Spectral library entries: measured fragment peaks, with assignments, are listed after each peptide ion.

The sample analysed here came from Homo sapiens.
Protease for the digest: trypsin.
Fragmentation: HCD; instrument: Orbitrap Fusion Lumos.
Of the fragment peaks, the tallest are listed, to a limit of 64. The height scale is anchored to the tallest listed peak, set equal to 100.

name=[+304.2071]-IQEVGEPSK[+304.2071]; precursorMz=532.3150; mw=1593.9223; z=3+
ProductMz Abundance Annotation
  110.072         2
  136.076         4
  157.097         7    int VG
  159.077         2 int GE-CO
  170.045         5
  178.409        14
  181.097         1
  183.113         3
  185.092         4    int PS
  187.071        11    int GE
  195.655         3
  209.092         2
  230.170         5
  233.180         2
  241.082         5
  258.109         3    int QE
  269.680         4    y(2)²⁺
  273.683         7
  286.140         3   int EVG
  294.145         1
  305.215         7   tag ion
  309.201         2 y(3)-H2O²⁺
  317.705         2
  318.207        66    y(3)²⁺
  323.226         3
  338.204         8
  346.200         1
  387.738         2
  388.289         3
  390.304         6      a(1)
  417.296         1
  418.299        34      b(1)
  433.274         2
  435.326         4
  440.284         2
  450.319         1
  451.321        35      y(1)
  491.316         2
  520.342         3  y(2)-H2O
  537.350         2
  538.353        60      y(2)
  545.356         2
  546.358        35      b(2)
  548.337         7
  562.317         2
  614.384         2
  615.331         2
  617.395         3  y(3)-H2O
  622.356         2
  634.403         3
  635.405        91      y(3)
  647.406         9      a(3)
  658.374         2  b(3)-NH3
  674.398         4
  675.400       100      b(3)
  708.367         2
  746.474         4      a(4)
  764.447         2      y(4)
  774.468        21      b(4)
  803.459         3  y(5)-H2O
  821.469        10      y(5)
  831.490        30      b(5)
  932.537         9      a(6)
  960.532        25      b(6)
Confidence: very high, 99%

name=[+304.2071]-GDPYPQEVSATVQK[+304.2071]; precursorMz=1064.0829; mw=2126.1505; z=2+
ProductMz Abundance Annotation
  178.407       100
  178.413         8
  178.416         4
  226.118         3
  230.170        10
  232.176         3
  233.180         4
  305.214         4   tag ion
  355.161         5   int PQE
  362.236         5      b(1)
  388.288         3
  451.320        18      y(1)
  454.230         5  int PQEV
  477.263        68      b(2)
  562.353         2  y(2)-NH3
  574.315         3      b(3)
  579.378        14      y(2)
  678.447         7      y(3)
  679.450         7
  696.901         3
  709.384         9      a(4)
  714.346         3 int PYPQEV
  737.379        23      b(4)
  738.383        24
  779.495         4      y(4)
  780.497         8
  850.533         4      y(5)
  851.535         6
  937.563         6      y(6)
  938.566        11
 1037.635         6
 1038.637         6
 1056.579         4
 1092.536         7
 1093.538         7
 1166.681         4
 1190.598         3      b(8)
 1191.605         4    b(8)+i
 1192.603         5   b(8)+2i
 1279.636         4
 1350.669         3
 1375.777         3
 1390.786         5     y(10)
 1391.788        20
 1392.792        25
 1451.722         5
 1491.765         3
 1493.777         3
 1496.786         3
 1497.789         4
 1551.795         3
 1635.888         2
 1651.900         5
 1652.905        16
 1653.909        20
 1678.846         3
 1822.080         6
 1886.401         4
 1951.994         3
 1955.022         2
 1968.027         3
 1969.029        11
 1972.039         7
 1973.042        10
Confidence: very high, 99%

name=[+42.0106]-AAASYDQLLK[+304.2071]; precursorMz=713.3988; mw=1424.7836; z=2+
ProductMz Abundance Annotation
  149.549       100
  178.411         6
  185.092         4      b(2)
  212.103         1
  256.129         4      b(3)
  325.151         6  b(4)-H2O
  343.161         3      b(4)
  366.130         1   int SYD
  451.320         9      y(1)
  488.214         2  b(5)-H2O
  564.404        10      y(2)
  677.488         3      y(3)
  788.520         1  y(4)-NH3
  805.546         1      y(4)
  920.572         2      y(5)
Confidence: very high, 99%

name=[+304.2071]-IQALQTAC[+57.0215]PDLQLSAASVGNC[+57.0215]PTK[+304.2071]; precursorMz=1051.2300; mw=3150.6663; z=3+
ProductMz Abundance Annotation
  110.071         3
  178.407       100
  178.414         6
  178.416         3
  212.103         3
  213.087         7    int PD
  230.170         3
  242.149         2    int LQ
  305.214         3   tag ion
  323.225         3
  326.171         7   int PDL
  343.197         5   int LQT
  373.117         5 int C[+57.0215]PD
  376.252         3
  388.289         2
  391.181         2
  418.298         5      b(1)
  451.320        11      y(1)
  454.230        16  int PDLQ
  471.291         5
  475.320         3
  486.201         2 int C[+57.0215]PDL
  506.809         6
  507.311         6
  546.357         3      b(2)
  550.389         4
  552.368         3      y(2)
  567.314         3 int PDLQL
  614.260         3
  617.394         7      b(3)
  649.421        34      y(3)
  652.352         3
  654.346         2 int PDLQLS
  730.479        13      b(4)
  809.452         8      y(4)
  834.517         2
  858.536        13      b(5)
  879.485         4
  879.986         5
  920.938         2
  923.495         4      y(5)
  959.584        10      b(6)
  980.516        25      y(6)
 1012.610         5  b(7)-H2O
 1030.622        17      b(7)
 1038.580         3
 1079.584         5      y(7)
 1099.644         2
 1107.030         2
 1162.656         4      a(8)
 1166.616         7      y(8)
 1190.652        26      b(8)
 1193.605         5
 1237.652         4      y(9)
 1238.656         5    y(9)+i
 1309.688         3
 1395.722         3     y(11)
 1396.723         3   y(11)+i
 1402.735         3     b(10)
 1403.735         4   b(10)+i
 1515.817         5     b(11)
 1643.875         2     b(12)
 1727.783         3
 1821.241         4
Confidence: very high, 99%

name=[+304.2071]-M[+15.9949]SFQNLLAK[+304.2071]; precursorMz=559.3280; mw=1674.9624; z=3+
ProductMz Abundance Annotation
  120.081        27 F immonium
  149.470         5
  149.479         6
  149.489         7
  149.494         8
  149.499         7
  149.504        10
  149.509         7
  149.514        15
  149.519        15
  149.524        23
  149.529        29
  149.534        23
  149.539        63
  149.544        76
  149.550        38
  149.555        25
  149.560        30
  149.565        17
  149.570        17
  149.575        10
  149.580         8
  149.585         9
  149.589         6
  149.594         9
  149.600         5
  149.604         6
  149.614         5
  149.619         6
  149.629         5
  178.410        35
  200.139         6
  226.082         8
  230.170         6
  243.108        10
  305.214         8   tag ion
  320.676        13
  329.681        20
  334.673         6
  404.283        12
  407.216         7
  407.708         5
  418.298         7
  451.320        52      y(1)
  452.250        18      b(1)
  456.216         5
  460.302        13
  464.729        15
  489.272        14
  517.367        10
  521.271        31  b(2)-H2O
  522.357       100      y(2)
  532.341        16
  539.282        33      b(2)
  614.383         5
  631.410         9
  635.441        44      y(3)
  658.355         6      a(3)
  686.350        35      b(3)
  814.409        23      b(4)
  850.409         7
  864.453        12 b(5)-CH4SO
  928.452        39      b(5)
 1041.535         7      b(6)
Confidence: very high, 99%

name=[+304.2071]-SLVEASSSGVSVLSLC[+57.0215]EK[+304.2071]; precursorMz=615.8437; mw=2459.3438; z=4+
ProductMz Abundance Annotation
  120.081         5
  178.405       100
  178.412        53
  178.416         5
  183.149         7
  195.113         4
  211.144         5
  285.653         5
  302.704         4
  305.214         4   tag ion
  308.197         5
  330.188         4
  358.699         7
  367.225         7
  370.700         5    y(3)²⁺
  377.255         8
  377.696         4
  392.248         3      b(1)
  394.218         4
  402.744         6
  405.250        15
  424.336        14
  426.222        15
  437.756         4
  451.321        20      y(1)
  459.289         3
  473.247         4
  474.748        14
  481.271         3
  505.331        20      b(2)
  530.327         6
  570.299         6
  574.331         7
  580.363        17      y(2)
  604.400        23      b(3)
  627.837         3
  628.342        10
  648.353         6
  657.332         3
  673.399         4
  676.870         8
  679.374         3
  716.390        12
  733.442        18      b(4)
  740.394        20      y(3)
  754.384        16
  778.443         4
  787.427        26
  804.441        12
  804.484         5      b(5)
  805.481         5
  851.436        13
  853.477         4      y(4)
  859.464         6
  891.510         4      b(6)
  917.527         3
  930.497         5
  940.509         9      y(5)
  948.489        15
  997.564         7
 1053.594         5      y(6)
 1110.647         8
 1158.626         4
 1820.852         6
Confidence: very high, 99%